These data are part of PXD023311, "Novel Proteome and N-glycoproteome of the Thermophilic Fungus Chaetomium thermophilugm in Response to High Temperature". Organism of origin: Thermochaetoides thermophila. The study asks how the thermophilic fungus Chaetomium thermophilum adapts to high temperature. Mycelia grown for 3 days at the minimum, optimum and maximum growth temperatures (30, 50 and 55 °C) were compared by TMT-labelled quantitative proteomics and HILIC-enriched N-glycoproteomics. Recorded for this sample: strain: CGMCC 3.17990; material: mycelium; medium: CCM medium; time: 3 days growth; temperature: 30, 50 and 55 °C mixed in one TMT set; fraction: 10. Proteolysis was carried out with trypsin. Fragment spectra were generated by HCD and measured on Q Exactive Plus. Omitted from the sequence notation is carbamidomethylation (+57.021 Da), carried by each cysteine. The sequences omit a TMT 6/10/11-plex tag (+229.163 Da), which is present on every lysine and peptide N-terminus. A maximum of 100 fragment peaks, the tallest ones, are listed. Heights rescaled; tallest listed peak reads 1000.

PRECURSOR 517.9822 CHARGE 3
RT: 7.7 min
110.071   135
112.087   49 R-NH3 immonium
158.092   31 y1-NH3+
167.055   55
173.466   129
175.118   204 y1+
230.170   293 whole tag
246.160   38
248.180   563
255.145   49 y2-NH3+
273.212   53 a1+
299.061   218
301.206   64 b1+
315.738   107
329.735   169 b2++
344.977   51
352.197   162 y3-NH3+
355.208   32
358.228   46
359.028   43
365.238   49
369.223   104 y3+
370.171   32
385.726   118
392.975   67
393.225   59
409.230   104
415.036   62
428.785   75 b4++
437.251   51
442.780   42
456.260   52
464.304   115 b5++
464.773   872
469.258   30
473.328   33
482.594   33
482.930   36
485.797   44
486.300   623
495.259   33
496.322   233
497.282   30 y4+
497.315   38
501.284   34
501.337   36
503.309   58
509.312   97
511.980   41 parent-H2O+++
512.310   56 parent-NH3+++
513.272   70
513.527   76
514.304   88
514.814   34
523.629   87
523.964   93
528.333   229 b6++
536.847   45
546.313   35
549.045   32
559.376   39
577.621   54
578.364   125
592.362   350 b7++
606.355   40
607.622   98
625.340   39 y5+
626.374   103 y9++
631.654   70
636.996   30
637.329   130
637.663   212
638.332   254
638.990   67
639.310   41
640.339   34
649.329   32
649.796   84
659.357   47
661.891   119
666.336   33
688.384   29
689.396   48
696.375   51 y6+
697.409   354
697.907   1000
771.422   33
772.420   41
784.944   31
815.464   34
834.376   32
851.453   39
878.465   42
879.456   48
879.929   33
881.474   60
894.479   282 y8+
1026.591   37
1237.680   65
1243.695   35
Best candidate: AKPTAQQPPR (prob. 0.99)
Modified residues: only the fixed ones
Formula: C63[13C]8H120N18[15N]2O18
Mass error: -3.3 ppm
Matched intensity: 24%
Backbone bonds with an ion: 7 of 9
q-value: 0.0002
Observed mass: 1550.925 Da
Residues the ladder does not order: P3-T4